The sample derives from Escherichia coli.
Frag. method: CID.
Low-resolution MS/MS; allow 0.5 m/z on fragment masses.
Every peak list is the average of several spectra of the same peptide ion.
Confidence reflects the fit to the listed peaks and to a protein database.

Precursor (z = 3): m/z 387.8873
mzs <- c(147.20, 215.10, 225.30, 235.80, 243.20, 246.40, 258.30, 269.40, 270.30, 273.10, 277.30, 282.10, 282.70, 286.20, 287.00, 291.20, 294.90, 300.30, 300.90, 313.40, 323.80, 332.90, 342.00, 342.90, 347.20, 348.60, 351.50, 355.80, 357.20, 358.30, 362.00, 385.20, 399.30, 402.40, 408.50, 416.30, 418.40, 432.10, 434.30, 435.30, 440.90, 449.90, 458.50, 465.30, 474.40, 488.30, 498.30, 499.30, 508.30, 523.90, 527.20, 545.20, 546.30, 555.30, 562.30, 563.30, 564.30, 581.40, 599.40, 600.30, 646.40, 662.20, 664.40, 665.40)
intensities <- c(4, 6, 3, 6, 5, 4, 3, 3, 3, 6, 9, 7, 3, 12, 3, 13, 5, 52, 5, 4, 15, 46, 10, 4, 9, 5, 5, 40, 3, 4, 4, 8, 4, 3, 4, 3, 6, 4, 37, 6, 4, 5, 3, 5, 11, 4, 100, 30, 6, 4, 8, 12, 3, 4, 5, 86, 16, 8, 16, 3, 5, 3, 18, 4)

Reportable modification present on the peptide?
Modifications to report: none.

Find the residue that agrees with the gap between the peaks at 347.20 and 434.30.
The gap is 87.10, which matches serine (S), residue mass 87.03.

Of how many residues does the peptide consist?
Its length is 10 residues.

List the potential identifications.
RLDITESTVK
Confidence: secure, 99%

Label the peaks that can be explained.
147.20: y1, 291.20: b5-H2O 2+, 300.30: b5 2+, 323.80: y6-H2O 2+, 332.90: y6 2+, 347.20: y3, 355.80: b6-H2O 2+, 357.20: a3, 385.20: b3, 434.30: y4, 435.30: y4 iso1, 498.30: b4, 499.30: b4 iso1, 508.30: b9 2+, 563.30: y5, 564.30: y5 iso1, 581.40: b5-H2O, 599.40: b5, 600.30: b5 iso1, 664.40: y6, 665.40: y6 iso1

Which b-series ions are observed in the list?
b3, b4, b5 and b9.

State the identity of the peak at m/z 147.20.
m/z 147.20 is identified as y1, representing the last residue (K), charge 1+.